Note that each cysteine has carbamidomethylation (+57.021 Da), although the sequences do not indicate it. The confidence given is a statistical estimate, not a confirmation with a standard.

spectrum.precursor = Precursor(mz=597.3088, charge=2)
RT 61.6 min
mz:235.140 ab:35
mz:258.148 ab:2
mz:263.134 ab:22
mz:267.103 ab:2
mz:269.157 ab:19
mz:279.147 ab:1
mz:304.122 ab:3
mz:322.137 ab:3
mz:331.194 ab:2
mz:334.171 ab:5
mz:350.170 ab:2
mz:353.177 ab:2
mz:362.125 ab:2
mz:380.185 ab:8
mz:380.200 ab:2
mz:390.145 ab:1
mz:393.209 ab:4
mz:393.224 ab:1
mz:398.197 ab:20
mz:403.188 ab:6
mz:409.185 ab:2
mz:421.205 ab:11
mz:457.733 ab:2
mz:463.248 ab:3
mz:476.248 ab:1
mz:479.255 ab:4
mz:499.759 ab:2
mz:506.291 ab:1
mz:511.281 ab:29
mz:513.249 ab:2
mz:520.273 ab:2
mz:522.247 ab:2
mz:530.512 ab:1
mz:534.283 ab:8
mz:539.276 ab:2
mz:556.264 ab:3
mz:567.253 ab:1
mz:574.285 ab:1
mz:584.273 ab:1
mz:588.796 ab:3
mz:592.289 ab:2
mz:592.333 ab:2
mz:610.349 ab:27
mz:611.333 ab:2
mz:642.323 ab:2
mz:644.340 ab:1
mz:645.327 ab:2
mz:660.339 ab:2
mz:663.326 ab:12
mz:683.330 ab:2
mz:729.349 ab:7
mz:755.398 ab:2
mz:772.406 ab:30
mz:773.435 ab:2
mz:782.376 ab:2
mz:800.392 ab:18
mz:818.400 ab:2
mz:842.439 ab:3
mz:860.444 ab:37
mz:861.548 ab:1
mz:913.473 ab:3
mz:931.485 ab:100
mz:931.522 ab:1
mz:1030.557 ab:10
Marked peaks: 235.140: a2, 263.134: b2, 267.103: int EH, 269.157: y2, 322.137: int ASY, 334.171: b3, 350.170: int SYV, 380.185: y3-H2O, 393.209: a4, 398.197: y3, 403.188: b4-H2O, 421.205: b4, 463.248: int SYVL, 479.255: int VLEH, 511.281: y4, 584.273: b5, 588.796: prec-NH3^2, 592.333: y5-H2O, 610.349: y5, 683.330: b6, 755.398: y6-H2O, 842.439: y7-H2O, 860.444: y7, 913.473: y8-H2O, 931.485: y8, 1030.557: y9
Potential peptides:
* YVASYVLEHL 0.99
Chemical formula: C57H84N12O16 | Calculated monoisotopic mass: 1192.6128 Da | Intensity explained: 73% | Backbone bonds with an ion: 8 of 9 | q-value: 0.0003 | Source protein: Carboxypeptidase B (CPB1, P15086) | Protein positions: 407-416 | Observed mass: 1192.603 Da | Cleavage: one end was not made by the enzyme | Order taken from the database: H9-L10

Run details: Digest: trypsin.